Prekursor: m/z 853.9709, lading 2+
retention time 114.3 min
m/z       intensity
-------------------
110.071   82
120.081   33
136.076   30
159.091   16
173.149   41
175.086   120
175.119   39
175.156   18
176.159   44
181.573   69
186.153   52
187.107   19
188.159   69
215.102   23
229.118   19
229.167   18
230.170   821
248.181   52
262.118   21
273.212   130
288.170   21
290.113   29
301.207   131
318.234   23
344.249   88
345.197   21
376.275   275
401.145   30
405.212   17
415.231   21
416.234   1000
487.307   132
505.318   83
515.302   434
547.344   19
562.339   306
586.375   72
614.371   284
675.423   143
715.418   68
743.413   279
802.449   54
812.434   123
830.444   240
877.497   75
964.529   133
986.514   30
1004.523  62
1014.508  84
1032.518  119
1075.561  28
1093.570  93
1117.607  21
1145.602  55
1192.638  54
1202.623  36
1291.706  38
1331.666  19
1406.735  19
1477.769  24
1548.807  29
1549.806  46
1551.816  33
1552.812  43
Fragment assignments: imm(W) 159.091, int(DV-CO) 187.107, int(DV) 215.102, int(VE) 229.118, whole tag 230.170, int(SW[Oxidation]-CO) 262.118, a1+ 273.212, int(SW[Oxidation]) 290.113, b1+ 301.207, y1+ 376.275, b2+ 416.234, a3+ 487.307, y2+ 505.318, b3+ 515.302, y3+ 562.339, a4+ 586.375, b4+ 614.371, y4+ 675.423, a5+ 715.418, b5+ 743.413, a6+ 802.449, b6-H2O+ 812.434, b6+ 830.444, y5+ 877.497, y6+ 964.529, a7+ 1004.523, b7-H2O+ 1014.508, b7+ 1032.518, y7-H2O+ 1075.561, y7+ 1093.570, a8+ 1117.607, b8+ 1145.602, y8+ 1192.638, b9+ 1202.623, y9+ 1291.706, b10+ 1331.666, y10+ 1406.735
Best hit: [TMT6plex]-ADVVESW[Oxidation]IGEK[TMT6plex] [0.90]
Modifications: a TMT 6/10/11-plex tag on the N-terminus, oxidation on W7 and a TMT 6/10/11-plex tag on K11 | Formula: C71[13C]8H125N15[15N]2O24 | Intensity explained: 83% | Backbone bonds with an ion: 10 of 10 | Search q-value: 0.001

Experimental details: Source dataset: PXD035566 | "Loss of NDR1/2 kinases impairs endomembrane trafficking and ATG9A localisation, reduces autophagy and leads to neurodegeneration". Sample: Mus musculus. Recorded for this sample: strain: C57BL/6J background; material: hippocampus; time: postnatal day 20; extract: total proteome (phospho-enrichment flow-through), high-pH reversed-phase fraction; tmt mix: 5 control and 5 Ndr1/2 double knockout hippocampi; fraction: high-pH fraction 4. Proteins were subjected to digestion with trypsin. Mass spectrometer Orbitrap Eclipse, fragmentation HCD.